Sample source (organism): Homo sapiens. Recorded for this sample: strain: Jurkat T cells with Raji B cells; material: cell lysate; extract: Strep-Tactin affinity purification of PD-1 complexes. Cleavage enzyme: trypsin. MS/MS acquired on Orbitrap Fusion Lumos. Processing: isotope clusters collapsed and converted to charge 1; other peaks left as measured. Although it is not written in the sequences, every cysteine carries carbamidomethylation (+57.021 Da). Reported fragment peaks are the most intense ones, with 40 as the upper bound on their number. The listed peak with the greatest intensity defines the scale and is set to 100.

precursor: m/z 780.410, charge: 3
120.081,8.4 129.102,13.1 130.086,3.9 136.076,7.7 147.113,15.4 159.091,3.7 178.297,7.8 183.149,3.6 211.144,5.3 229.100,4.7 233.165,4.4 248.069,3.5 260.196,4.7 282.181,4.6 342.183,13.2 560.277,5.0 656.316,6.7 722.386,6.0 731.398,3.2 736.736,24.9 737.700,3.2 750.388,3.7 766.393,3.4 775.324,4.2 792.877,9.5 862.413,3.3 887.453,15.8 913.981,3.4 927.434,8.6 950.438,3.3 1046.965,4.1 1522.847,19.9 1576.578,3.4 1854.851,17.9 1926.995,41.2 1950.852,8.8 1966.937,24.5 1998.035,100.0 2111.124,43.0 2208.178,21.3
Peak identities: 147.113 is y1 | 260.196 is y2 | 1926.995 is y17 | 1998.035 is y18 | 2111.124 is y19 | 2208.178 is y20 | 229.100 is b2 | 342.183 is b3 | 927.434 is b17^2+ | 1966.937 is b18 | 129.102 is y1-H2O | 130.086 is y1-NH3 | 183.149 is PL-CO internal | 211.144 is PL internal | 282.181 is PLA internal
Interpretation: MPLATSTDHGHNLQTVQLLIK and a sodium ion in place of a proton (+21.982 Da), position not fixed by the fragments, toss-up